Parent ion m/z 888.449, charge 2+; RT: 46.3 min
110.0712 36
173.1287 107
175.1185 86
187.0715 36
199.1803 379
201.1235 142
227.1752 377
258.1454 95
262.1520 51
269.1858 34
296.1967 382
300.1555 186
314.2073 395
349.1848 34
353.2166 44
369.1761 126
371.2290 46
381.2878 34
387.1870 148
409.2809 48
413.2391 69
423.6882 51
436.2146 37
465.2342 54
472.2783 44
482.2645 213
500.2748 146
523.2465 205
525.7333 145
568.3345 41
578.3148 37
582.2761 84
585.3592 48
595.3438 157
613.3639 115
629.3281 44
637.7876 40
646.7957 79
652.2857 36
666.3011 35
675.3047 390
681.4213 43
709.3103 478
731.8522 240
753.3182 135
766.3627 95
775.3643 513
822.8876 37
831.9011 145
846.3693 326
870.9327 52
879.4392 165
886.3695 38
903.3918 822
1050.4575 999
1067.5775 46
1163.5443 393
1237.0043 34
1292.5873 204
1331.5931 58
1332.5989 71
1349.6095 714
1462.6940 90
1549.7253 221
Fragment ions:
mz,ion
175.1185,y1
262.1520,y2
349.1848,y3
436.2146,y4
523.2465,y5
652.2857,y6
709.3103,y7
846.3693,y8
423.6882,y8²⁺
903.3918,y9
1050.4575,y10
525.7333,y10²⁺
1163.5443,y11
582.2761,y11²⁺
1292.5873,y12
646.7957,y12²⁺
1349.6095,y13
675.3047,y13²⁺
1462.6940,y14
731.8522,y14²⁺
1549.7253,y15
775.3643,y15²⁺
831.9011,y16²⁺
227.1752,b2
314.2073,b3
1067.5775,b10
886.3695,y9-NH3
637.7876,y12-H2O²⁺
1331.5931,y13-H2O
666.3011,y13-H2O²⁺
766.3627,y15-H2O²⁺
296.1967,b3-H2O
409.2809,b4-H2O
595.3438,b6-H2O
199.1803,a2
879.4392,precursor-H2O²⁺
173.1287,internal LS-CO
187.0715,internal GE
201.1235,internal LS
258.1454,internal SIG
300.1555,internal IGE
371.2290,internal LSIG
387.1870,internal SIGE
413.2391,internal IGEI
110.0712,H immonium
1332.5989,y13-H2O iso1
Best candidate: LLSIGEIFGHGESSSSR
Probability correct: 99%
Modifications: none; Theoretical neutral mass: 1774.8850 Da; Intensity explained: 88%; Backbone bonds with an ion: 16 of 16; Order taken from the database: none

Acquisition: Recorded for this sample: run type: standard. Method used for fragmentation: HCD. The peptides are synthetic standards.